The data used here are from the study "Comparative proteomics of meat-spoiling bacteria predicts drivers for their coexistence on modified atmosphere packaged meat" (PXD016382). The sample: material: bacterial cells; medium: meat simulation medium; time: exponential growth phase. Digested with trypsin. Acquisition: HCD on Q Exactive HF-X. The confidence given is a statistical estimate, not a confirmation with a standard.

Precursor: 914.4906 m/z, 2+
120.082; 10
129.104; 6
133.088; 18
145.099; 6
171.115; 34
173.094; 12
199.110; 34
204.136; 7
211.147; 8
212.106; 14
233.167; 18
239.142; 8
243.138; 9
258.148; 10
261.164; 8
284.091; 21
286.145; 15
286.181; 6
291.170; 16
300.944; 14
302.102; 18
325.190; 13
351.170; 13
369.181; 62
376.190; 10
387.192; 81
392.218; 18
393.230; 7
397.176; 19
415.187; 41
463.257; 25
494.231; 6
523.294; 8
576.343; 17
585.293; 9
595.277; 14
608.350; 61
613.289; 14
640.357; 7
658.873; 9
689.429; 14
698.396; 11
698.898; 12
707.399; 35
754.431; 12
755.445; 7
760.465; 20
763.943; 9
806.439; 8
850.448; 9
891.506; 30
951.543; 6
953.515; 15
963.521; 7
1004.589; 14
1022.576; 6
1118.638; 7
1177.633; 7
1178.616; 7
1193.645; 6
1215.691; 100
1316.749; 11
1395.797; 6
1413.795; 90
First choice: EN[+0.9840]GLPTPNIMALLATSGK
Conf.: 98%
Not ruled out: none found
Modified residues: deamidation on N2 | Calculated mass: 1826.9448 Da | Error: +11.9 ppm | Bonds covered: 14 of 17 | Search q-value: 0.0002 | Precursor neutral mass: 1826.967 Da
Assignments:
* 129.10 = y1-H2O
* 145.10 = internal AT-CO
* 171.12 = internal GL
* 173.09 = internal AT
* 199.11 = internal PT
* 204.14 = y2
* 211.15 = internal LP
* 212.11 = internal PN
* 284.09 = b3-H2O
* 286.15 = internal N[+0.9840]GL
* 286.18 = internal LAT
* 291.17 = y3
* 302.10 = b3
* 325.19 = internal PNI
* 387.19 = a4
* 392.22 = y4
* 397.18 = b4-H2O
* 415.19 = b4
* 463.26 = y5
* 494.23 = b5-H2O
* 523.29 = internal PTPNI
* 576.34 = y6
* 585.29 = a6
* 595.28 = b6-H2O
* 608.35 = y12²⁺
* 613.29 = b6
* 640.36 = internal PNIMAL
* 658.87 = y13²⁺
* 689.43 = y7
* 698.40 = y14-H2O²⁺
* 698.90 = y14-H2O²⁺+i
* 707.40 = y14²⁺
* 760.47 = y8
* 763.94 = y15²⁺
* 891.51 = y9
* 1004.59 = y10
* 1118.64 = y11
* 1215.69 = y12
* 1316.75 = y13
* 1395.80 = y14-H2O
* 1413.80 = y14